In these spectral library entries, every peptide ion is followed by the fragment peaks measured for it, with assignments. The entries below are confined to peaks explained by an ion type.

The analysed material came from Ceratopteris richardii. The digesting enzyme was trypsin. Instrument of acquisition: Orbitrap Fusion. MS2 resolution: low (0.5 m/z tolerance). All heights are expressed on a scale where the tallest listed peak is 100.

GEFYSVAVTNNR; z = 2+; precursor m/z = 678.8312
1) 403.24,29.7 [y3]
2) 469.26,22.0 [a4]
3) 497.23,10.4 [b4]
4) 504.29,100.0 [y4]
5) 505.13,18.3 [y4 iso1]
6) 584.24,27.4 [b5]
7) 603.30,41.2 [y5]
8) 674.36,27.6 [y6]
9) 736.33,16.4 [b7-H2O]
10) 754.31,22.6 [b7]
11) 773.43,21.5 [y7]
12) 774.42,12.8 [y7 iso1]
13) 835.42,32.8 [b8-H2O]
14) 836.42,21.6 [b8-H2O iso1]
15) 853.37,46.3 [b8]
16) 860.50,21.8 [y8]
17) 954.36,18.1 [b9]
Confidence: almost certain

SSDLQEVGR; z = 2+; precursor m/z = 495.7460
1) 175.12,8.6 [y1 or b2]
2) 232.16,23.9 [y2]
3) 272.12,9.0 [b3-H2O]
4) 290.09,16.2 [b3]
5) 331.17,28.1 [y3]
6) 403.02,21.4 [b4]
7) 404.19,8.0 [b4 iso1]
8) 460.16,43.1 [y4]
9) 461.13,16.7 [y4 iso1]
10) 486.46,100.0 [p-H2O^2]
11) 531.18,16.4 [b5]
12) 532.12,7.1 [b5 iso1]
13) 588.28,50.5 [y5]
14) 642.31,6.5 [b6-H2O]
15) 643.26,10.4 [b6-NH3]
16) 660.35,17.8 [b6]
17) 661.35,7.4 [b6 iso1]
18) 701.39,15.4 [y6]
19) 702.34,7.8 [y6 iso1]
20) 759.30,15.9 [b7]
21) 816.46,31.9 [y7]
22) 817.38,19.7 [y7 iso1]
Confidence: almost certain

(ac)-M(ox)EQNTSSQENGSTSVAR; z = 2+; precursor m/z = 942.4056
1) 533.25,72.5 [y5 or a4]
2) 662.39,72.5 [b5 or y13^2]
3) 677.25,80.7 [y7]
4) 791.41,47.4 [y8]
5) 792.39,29.4 [y8 iso1]
6) 902.46,46.3 [y9-H2O]
7) 920.38,100.0 [y9]
8) 1093.56,94.6 [b9]
9) 1094.58,31.2 [b9 iso1]
10) 1135.73,78.0 [y11]
11) 1207.51,65.5 [b10]
12) 1222.72,60.6 [y12]
13) 1223.52,40.2 [y12 iso1]
14) 1264.41,77.0 [b11]
15) 1333.61,42.8 [b12-H2O]
16) 1334.57,29.6 [b12-H2O iso1]
17) 1620.72,78.8 [b15-H2O]
18) 1621.53,32.2 [b15-H2O iso1]
Confidence: almost certain